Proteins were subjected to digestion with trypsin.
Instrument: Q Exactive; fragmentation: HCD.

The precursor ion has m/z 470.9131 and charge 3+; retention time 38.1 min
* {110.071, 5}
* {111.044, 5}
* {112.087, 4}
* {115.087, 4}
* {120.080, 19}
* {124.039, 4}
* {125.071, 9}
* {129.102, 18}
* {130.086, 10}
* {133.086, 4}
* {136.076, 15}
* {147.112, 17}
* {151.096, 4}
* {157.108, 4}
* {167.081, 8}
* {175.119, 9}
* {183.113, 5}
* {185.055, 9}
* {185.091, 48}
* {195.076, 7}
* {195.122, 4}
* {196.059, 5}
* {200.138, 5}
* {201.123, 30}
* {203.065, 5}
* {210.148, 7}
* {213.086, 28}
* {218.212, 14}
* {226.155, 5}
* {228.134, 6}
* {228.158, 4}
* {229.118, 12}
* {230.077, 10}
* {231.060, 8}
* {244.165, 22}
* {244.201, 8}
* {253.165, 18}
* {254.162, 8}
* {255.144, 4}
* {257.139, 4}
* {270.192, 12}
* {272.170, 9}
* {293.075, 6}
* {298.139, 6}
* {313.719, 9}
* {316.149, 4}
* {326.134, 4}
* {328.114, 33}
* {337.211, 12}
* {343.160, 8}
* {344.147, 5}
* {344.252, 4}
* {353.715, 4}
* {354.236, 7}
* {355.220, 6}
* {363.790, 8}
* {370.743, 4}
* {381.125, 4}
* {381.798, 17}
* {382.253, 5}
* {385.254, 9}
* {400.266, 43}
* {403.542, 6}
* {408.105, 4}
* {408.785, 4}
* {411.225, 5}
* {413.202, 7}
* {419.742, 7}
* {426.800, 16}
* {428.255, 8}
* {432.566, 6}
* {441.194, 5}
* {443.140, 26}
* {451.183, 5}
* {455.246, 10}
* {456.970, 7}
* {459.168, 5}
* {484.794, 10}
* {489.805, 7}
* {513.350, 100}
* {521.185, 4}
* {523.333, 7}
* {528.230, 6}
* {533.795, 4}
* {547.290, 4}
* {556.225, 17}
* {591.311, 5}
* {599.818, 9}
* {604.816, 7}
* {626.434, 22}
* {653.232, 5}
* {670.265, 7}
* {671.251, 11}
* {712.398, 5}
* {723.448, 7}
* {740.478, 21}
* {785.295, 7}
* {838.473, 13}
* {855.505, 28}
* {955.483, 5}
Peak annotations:
mz,ion
147.112,y(1) +K
244.165,y(2) +P
400.266,y(3) +R
513.350,y(4) +I
626.434,y(5) +L
313.719,y(5)²⁺
740.478,y(6) +N
370.743,y(6)²⁺
855.505,y(7) +D
428.255,y(7)²⁺
484.794,y(8)²⁺ +I
599.818,y(10)²⁺ +DD
432.566,y(11)³⁺ +P
213.086,b(2) +DP
328.114,b(3) +D
443.140,b(4) +D
556.225,b(5) +I
671.251,b(6) +D
785.295,b(7) +N
129.102,y(1)-H2O
130.086,y(1)-NH3
226.155,y(2)-H2O
382.253,y(3)-H2O
723.448,y(6)-NH3
838.473,y(7)-NH3
419.742,y(7)-NH3²⁺
533.795,y(9)-NH3²⁺
591.311,y(10)-NH3²⁺
195.076,b(2)-H2O
185.091,a(2)
528.230,a(5)
200.138,int(NL-CO)
201.123,int(DI-CO)
203.065,int(DD-CO)
228.134,int(NL)
229.118,int(DI)
230.077,int(DN)
231.060,int(DD)
254.162,int(RP)
270.192,int(IR)
343.160,int(IDN)
344.147,int(DDI)
441.194,int(PDDI)
459.168,int(DDID)
670.265,int(PDDIDN)
112.087,immonium R-NH3
Best match: DPDDIDNLIRPK
Probability: 95%
Other possibilities: -
Modified residues: none; Formula: C60H99N17O22; Precursor error: +1.7 ppm; Bonds covered: 11 of 11; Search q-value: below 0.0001; Observed mass: 1409.717 Da; Order not fixed by the main ion series: none